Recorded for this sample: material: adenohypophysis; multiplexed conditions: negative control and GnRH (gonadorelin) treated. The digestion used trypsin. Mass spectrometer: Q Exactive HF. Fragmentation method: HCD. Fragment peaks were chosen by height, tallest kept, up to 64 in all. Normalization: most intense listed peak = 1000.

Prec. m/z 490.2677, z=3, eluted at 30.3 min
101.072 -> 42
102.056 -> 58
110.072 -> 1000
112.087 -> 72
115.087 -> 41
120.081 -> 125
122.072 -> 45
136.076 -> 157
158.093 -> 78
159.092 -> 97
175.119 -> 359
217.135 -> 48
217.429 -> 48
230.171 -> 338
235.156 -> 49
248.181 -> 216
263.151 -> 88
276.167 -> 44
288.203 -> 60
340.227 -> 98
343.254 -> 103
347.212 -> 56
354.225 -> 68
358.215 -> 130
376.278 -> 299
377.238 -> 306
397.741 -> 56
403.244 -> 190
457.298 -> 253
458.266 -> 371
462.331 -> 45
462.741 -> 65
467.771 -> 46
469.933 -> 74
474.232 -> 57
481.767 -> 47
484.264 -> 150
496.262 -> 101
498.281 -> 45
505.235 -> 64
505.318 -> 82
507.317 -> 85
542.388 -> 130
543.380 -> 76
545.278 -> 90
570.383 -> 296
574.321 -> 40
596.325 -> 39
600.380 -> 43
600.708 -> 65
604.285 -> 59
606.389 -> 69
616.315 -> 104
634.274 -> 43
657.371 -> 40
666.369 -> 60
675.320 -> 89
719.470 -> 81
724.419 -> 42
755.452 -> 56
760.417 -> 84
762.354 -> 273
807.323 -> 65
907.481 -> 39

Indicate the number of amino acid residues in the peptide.
10 amino acid residues.

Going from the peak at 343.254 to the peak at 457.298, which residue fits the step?
The distance between the peaks is 114.044, which fits the residue mass of asparagine (N), 114.043.

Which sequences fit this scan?
* [TMT6plex]-LNLHSADWQR [0.99]

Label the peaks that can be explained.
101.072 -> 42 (immonium Q)
102.056 -> 58 (?)
110.072 -> 1000 (immonium H)
112.087 -> 72 (immonium R-NH3)
115.087 -> 41 (?)
120.081 -> 125 (?)
122.072 -> 45 (?)
136.076 -> 157 (?)
158.093 -> 78 (y1-NH3)
159.092 -> 97 (immonium W)
175.119 -> 359 (y1)
217.135 -> 48 (?)
217.429 -> 48 (?)
230.171 -> 338 (cleaved tag)
235.156 -> 49 (?)
248.181 -> 216 (?)
263.151 -> 88 (?)
276.167 -> 44 (?)
288.203 -> 60 (?)
340.227 -> 98 (?)
343.254 -> 103 (b1)
347.212 -> 56 (?)
354.225 -> 68 (b4++)
358.215 -> 130 (?)
376.278 -> 299 (?)
377.238 -> 306 (?)
397.741 -> 56 (b5++)
403.244 -> 190 (?)
457.298 -> 253 (b2)
458.266 -> 371 (?)
462.331 -> 45 (?)
462.741 -> 65 (?)
467.771 -> 46 (?)
469.933 -> 74 (?)
474.232 -> 57 (?)
481.767 -> 47 (b7-H2O++)
484.264 -> 150 (parent-H2O+++)
496.262 -> 101 (?)
498.281 -> 45 (?)
505.235 -> 64 (?)
505.318 -> 82 (?)
507.317 -> 85 (?)
542.388 -> 130 (a3)
543.380 -> 76 (?)
545.278 -> 90 (?)
570.383 -> 296 (b3)
574.321 -> 40 (?)
596.325 -> 39 (?)
600.380 -> 43 (?)
600.708 -> 65 (?)
604.285 -> 59 (y4)
606.389 -> 69 (?)
616.315 -> 104 (?)
634.274 -> 43 (?)
657.371 -> 40 (?)
666.369 -> 60 (?)
675.320 -> 89 (y5)
719.470 -> 81 (?)
724.419 -> 42 (?)
755.452 -> 56 (?)
760.417 -> 84 (?)
762.354 -> 273 (y6)
807.323 -> 65 (?)
907.481 -> 39 (?)

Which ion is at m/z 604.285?
m/z 604.285 represents y4, namely the last 4 residues (DWQR), charge 1+.

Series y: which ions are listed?
y1, y4, y5 and y6.

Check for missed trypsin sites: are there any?
Zero missed sites.